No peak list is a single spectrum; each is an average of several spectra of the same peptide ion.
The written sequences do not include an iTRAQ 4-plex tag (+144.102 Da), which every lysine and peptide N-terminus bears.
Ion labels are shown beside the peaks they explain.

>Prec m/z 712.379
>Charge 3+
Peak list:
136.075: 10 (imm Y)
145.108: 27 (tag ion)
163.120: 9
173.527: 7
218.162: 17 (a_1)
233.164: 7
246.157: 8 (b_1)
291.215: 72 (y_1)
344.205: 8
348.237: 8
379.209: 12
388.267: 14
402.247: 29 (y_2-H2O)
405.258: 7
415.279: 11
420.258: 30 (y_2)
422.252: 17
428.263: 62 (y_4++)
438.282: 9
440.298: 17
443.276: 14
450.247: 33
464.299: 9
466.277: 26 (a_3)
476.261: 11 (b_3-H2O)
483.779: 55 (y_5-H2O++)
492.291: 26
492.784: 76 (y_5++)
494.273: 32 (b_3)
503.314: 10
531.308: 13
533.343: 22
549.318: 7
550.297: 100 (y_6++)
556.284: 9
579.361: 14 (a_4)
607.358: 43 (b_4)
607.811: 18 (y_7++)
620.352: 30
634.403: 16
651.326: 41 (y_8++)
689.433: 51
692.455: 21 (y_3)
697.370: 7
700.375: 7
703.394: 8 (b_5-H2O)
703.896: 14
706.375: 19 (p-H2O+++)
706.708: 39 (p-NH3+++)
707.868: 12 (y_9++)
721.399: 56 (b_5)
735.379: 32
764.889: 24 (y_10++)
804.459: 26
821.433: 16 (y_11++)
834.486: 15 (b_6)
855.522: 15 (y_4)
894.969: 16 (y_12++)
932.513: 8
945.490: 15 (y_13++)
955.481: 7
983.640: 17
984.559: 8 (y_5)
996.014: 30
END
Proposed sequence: TTFLNISDDEYKEK
Probability: 99%
Modified residues: only the fixed ones
Share of listed intensity explained: 65%
Bond coverage: 13 of 13
Order not shown by the fragments: none

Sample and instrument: The sample analysed here came from Plasmodium falciparum. Tandem mass spectra were obtained by HCD.